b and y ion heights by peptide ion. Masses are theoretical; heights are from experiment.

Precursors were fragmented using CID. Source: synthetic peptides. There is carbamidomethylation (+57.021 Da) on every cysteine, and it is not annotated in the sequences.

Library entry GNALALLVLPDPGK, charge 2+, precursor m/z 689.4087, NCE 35
204.134	0.5 (y2)
243.109	1.7 (b3)
301.187	24.6 (y3)
356.193	1.4 (b4)
363.213	0.1 (y7 2+)
416.214	1.6 (y4)
427.230	2.8 (b5)
511.816	0.3 (y10 2+)
513.267	100.0 (y5)
540.314	6.8 (b6)
568.358	0.7 (y11 2+)
603.876	2.2 (y12 2+)
626.351	57.6 (y6)
653.398	11.4 (b7)
660.898	2.1 (y13 2+)
725.419	38.8 (y7)
752.466	28.8 (b8)
838.503	18.8 (y8)
865.551	78.4 (b9)
951.587	11.7 (y9)
962.603	2.3 (b10)
1022.624	6.2 (y10)
1077.630	14.3 (b11)
1135.708	0.8 (y11)
1174.683	0.5 (b12)
1206.746	0.4 (y12)
1231.704	3.8 (b13)

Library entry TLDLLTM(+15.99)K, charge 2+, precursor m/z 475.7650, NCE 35
147.113	0.3 (y1)
215.139	22.5 (b2)
294.148	1.9 (y2)
311.186	0.1 (y5 2+)
330.166	10.3 (b3)
368.699	0.7 (y6 2+)
395.196	12.2 (y3)
425.241	4.4 (y7 2+)
443.250	7.7 (b4)
508.280	12.2 (y4)
556.334	5.7 (b5)
621.364	12.0 (y5)
657.382	1.0 (b6)
736.391	100.0 (y6)
804.417	1.4 (b7)
849.475	1.2 (y7)

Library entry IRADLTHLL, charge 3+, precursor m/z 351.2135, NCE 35
132.102	11.4 (y1)
135.600	1.2 (b2 2+)
171.118	0.5 (b3 2+)
228.632	40.2 (b4 2+)
242.150	9.1 (y4 2+)
245.186	9.7 (y2)
270.192	15.4 (b2)
285.174	27.4 (b5 2+)
298.692	21.4 (y5 2+)
341.230	5.1 (b3)
356.205	0.4 (y6 2+)
382.245	25.3 (y3)
391.724	11.9 (y7 2+)
404.227	21.3 (b7 2+)
456.257	59.5 (b4)
460.769	83.1 (b8 2+)
469.775	39.5 (y8 2+)
483.293	100.0 (y4)
569.341	9.0 (b5)
596.377	14.7 (y5)
670.388	0.9 (b6)
711.404	0.6 (y6)
782.441	0.3 (y7)
807.447	0.4 (b7)

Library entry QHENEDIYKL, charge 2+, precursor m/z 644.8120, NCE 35
260.197	88.3 (y2)
266.125	11.0 (b2)
326.189	1.4 (y5 2+)
377.144	6.2 (b6 2+)
395.167	9.6 (b3)
423.260	91.4 (y3)
433.686	2.9 (b7 2+)
509.210	2.4 (b4)
512.253	3.7 (y8 2+)
515.217	6.8 (b8 2+)
536.344	82.7 (y4)
579.265	44.8 (b9 2+)
580.783	45.8 (y9 2+)
651.371	39.2 (y5)
753.280	15.7 (b6)
780.414	23.0 (y6)
866.364	34.0 (b7)
894.457	56.8 (y7)
1023.499	100.0 (y8)
1029.427	76.7 (b8)
1157.522	0.9 (b9)
1160.558	0.5 (y9)

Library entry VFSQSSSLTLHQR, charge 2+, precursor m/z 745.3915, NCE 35
247.144	7.6 (b2)
303.178	17.5 (y2)
334.176	3.1 (b3)
384.230	0.8 (y6 2+)
440.236	70.1 (y3)
462.235	3.5 (b4)
471.262	2.2 (y8 2+)
549.267	3.9 (b5)
553.320	31.6 (y4)
578.807	5.8 (y10 2+)
594.306	3.3 (b11 2+)
622.323	100.0 (y11 2+)
636.299	4.7 (b6)
654.368	56.2 (y5)
658.336	1.3 (b12 2+)
695.857	31.8 (y12 2+)
723.331	14.3 (b7)
767.452	21.8 (y6)
836.415	7.4 (b8)
854.484	37.5 (y7)
937.463	5.1 (b9)
941.516	43.3 (y8)
1028.548	49.2 (y9)
1050.547	4.6 (b10)
1156.607	8.3 (y10)
1187.605	22.9 (b11)
1243.639	19.9 (y11)
1315.664	12.1 (b12)

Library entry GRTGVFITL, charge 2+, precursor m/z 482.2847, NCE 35
214.130	1.0 (b2)
233.150	48.0 (y2)
236.137	0.1 (b5 2+)
309.672	0.1 (b6 2+)
315.178	0.5 (b3)
346.234	4.9 (y3)
366.214	6.1 (b7 2+)
372.199	0.5 (b4)
416.737	100.0 (b8 2+)
453.774	0.2 (y8 2+)
471.267	12.0 (b5)
493.302	6.3 (y4)
592.370	0.3 (y5)
618.336	9.7 (b6)
649.392	0.1 (y6)
731.420	74.2 (b7)
750.440	1.7 (y7)
832.468	18.0 (b8)

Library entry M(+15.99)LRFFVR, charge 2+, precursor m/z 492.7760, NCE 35
175.119	80.4 (y1)
261.127	3.7 (b2)
274.187	9.0 (y2)
284.666	0.3 (y4 2+)
356.186	4.1 (b5 2+)
362.716	5.3 (y5 2+)
417.228	10.5 (b3)
419.258	11.5 (y6 2+)
421.256	14.3 (y3)
564.296	4.6 (b4)
568.324	51.5 (y4)
711.365	26.3 (b5)
724.425	1.9 (y5)
810.433	100.0 (b6)
837.509	1.4 (y6)

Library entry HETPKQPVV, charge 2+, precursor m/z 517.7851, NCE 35
217.155	2.3 (y2)
233.108	0.1 (b4 2+)
267.109	30.7 (b2)
297.156	0.4 (b5 2+)
314.207	26.5 (y3)
334.211	0.6 (y6 2+)
361.185	0.6 (b6 2+)
368.156	18.5 (b3)
409.711	4.5 (b7 2+)
442.266	4.5 (y4)
459.246	100.0 (b8 2+)
465.209	0.9 (b4)
570.361	2.4 (y5)
593.304	8.1 (b5)
667.414	21.4 (y6)
721.363	16.2 (b6)
768.461	37.6 (y7)
818.416	0.2 (b7)
897.504	9.4 (y8)
917.484	0.6 (b8)